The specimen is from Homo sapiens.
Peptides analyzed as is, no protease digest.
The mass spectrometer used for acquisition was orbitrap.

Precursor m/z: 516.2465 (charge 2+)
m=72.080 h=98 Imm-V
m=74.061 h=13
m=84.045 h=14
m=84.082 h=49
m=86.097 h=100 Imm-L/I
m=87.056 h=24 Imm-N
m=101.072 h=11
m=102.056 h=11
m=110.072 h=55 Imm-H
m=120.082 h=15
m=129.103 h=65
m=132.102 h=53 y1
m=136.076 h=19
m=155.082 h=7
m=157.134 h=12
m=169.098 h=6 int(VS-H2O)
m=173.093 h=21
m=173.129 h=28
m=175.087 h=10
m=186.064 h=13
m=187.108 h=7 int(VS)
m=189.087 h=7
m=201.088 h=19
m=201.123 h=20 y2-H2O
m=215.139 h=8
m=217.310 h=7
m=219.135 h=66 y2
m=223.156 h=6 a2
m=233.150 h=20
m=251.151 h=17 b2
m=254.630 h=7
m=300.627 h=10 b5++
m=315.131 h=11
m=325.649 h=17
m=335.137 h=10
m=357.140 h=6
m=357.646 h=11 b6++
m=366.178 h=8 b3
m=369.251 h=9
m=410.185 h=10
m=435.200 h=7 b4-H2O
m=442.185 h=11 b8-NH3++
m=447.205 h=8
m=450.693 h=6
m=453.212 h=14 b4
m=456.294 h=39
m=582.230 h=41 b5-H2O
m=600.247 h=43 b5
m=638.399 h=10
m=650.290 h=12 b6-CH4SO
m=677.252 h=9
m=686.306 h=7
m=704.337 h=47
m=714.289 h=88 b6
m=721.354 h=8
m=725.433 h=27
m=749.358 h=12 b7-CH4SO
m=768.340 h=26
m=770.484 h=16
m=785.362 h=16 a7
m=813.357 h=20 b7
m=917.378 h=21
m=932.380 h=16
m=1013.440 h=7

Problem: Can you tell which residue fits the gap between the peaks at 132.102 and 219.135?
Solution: Between the peaks lies a gap of 87.033, matching serine (S), for which the residue mass is 87.032.

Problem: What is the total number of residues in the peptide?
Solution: 9 residues in total.

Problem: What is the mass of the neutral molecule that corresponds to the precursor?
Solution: M = (m/z − 1.00728) × 2 = 1030.478 Da.

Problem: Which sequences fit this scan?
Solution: HLDSM[+15.9949]NVSL [99%]

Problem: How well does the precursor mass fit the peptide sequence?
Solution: Error +3.0 ppm vs. calculated m/z 516.2449.

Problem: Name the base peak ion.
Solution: Identity of m/z 86.097: Imm-L/I - the immonium ion of leucine or isoleucine.